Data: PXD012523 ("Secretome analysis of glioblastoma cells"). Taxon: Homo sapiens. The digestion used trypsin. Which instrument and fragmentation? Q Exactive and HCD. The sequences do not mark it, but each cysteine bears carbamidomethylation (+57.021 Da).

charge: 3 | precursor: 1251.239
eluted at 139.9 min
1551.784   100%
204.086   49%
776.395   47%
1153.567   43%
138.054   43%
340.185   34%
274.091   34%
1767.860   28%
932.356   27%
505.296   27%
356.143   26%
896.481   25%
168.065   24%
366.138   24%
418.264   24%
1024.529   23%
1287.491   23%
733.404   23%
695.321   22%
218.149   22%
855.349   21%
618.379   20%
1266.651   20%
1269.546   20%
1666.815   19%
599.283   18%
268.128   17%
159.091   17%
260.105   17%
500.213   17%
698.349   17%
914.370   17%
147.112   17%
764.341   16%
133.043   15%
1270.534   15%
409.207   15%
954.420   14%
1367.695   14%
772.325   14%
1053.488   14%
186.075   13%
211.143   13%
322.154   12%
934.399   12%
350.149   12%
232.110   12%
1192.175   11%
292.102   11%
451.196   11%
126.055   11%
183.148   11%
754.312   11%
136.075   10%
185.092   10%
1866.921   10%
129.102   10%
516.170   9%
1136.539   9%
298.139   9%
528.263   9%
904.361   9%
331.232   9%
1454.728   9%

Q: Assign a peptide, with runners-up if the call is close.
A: WYTSYACPEEPLECVVTDPSTLEQYDLSSLAK
Assignment confidence: 99%
Lower-ranked matches: none

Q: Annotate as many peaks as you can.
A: {"147.112": "y1", "218.149": "y2", "331.232": "y3", "418.264": "y4", "505.296": "y5", "618.379": "y6", "733.404": "y7", "1024.529": "y9", "1153.567": "y10", "1266.651": "y11", "1367.695": "y12", "1454.728": "y13", "1551.784": "y14", "776.395": "y14^2+", "1666.815": "y15", "1767.860": "y16", "1866.921": "y17", "350.149": "b2", "451.196": "b3", "772.325": "b6", "932.356": "b7", "1287.491": "b10", "129.102": "y1-H2O", "1136.539": "y10-NH3", "754.312": "b6-H2O", "322.154": "a2", "904.361": "a7", "183.148": "internal-PL-CO", "185.092": "internal-PS", "211.143": "internal-PL", "232.110": "internal-CV-CO", "260.105": "internal-CV", "340.185": "internal-EPL", "356.143": "internal-PEE", "500.213": "internal-PLEC", "516.170": "internal-CPEE", "528.263": "internal-PSTLE", "599.283": "internal-PLECV", "695.321": "internal-PEEPLE", "698.349": "internal-PLECVV", "133.043": "C(cam) immonium", "136.075": "Y immonium", "159.091": "W immonium"}

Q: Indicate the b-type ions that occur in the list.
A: b2, b3, b6, b7 and b10.

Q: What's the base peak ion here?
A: m/z 1551.784 is assigned as y14, that is, the last 14 residues (PSTLEQYDLSSLAK), charge 1+.